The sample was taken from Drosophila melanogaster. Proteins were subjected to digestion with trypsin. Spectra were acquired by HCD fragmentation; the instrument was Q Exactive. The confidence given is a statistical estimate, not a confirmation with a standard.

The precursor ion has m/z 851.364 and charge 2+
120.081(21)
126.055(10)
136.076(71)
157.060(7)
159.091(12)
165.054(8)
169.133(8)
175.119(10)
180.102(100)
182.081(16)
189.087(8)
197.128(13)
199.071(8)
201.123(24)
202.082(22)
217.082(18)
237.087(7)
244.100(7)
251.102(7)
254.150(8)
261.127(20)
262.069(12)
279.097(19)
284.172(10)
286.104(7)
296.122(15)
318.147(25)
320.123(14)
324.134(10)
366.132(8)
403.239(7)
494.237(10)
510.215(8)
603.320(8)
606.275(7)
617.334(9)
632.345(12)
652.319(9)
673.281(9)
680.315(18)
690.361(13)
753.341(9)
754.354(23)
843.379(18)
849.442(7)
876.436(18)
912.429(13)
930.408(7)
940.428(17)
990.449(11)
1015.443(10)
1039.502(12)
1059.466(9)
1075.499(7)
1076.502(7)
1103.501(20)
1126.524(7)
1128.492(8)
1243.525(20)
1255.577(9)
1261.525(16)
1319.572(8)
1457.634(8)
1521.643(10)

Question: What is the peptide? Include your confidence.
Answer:
1. LM(ox)GLGEHWYSESNY: high, 99%

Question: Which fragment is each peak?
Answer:
182.081  y1
296.122  y2
261.127  b2
318.147  b3
754.354  b7
940.428  b8
1103.501  b9
1319.572  b11
279.097  y2-NH3
366.132  y3-NH3
197.128  b2-CH4SO
254.150  b3-CH4SO
876.436  b8-CH4SO
1039.502  b9-CH4SO
1126.524  b10-CH4SO
1255.577  b11-CH4SO
1075.499  a9
136.076  Y immonium
159.091  W immonium
1076.502  a9 iso1

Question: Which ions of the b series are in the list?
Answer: b2, b3, b7, b8, b9 and b11.

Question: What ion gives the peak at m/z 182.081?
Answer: The signal at m/z 182.081 corresponds to y1, namely the last residue (Y), charge 1+.

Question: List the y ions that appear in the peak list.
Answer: y1 and y2.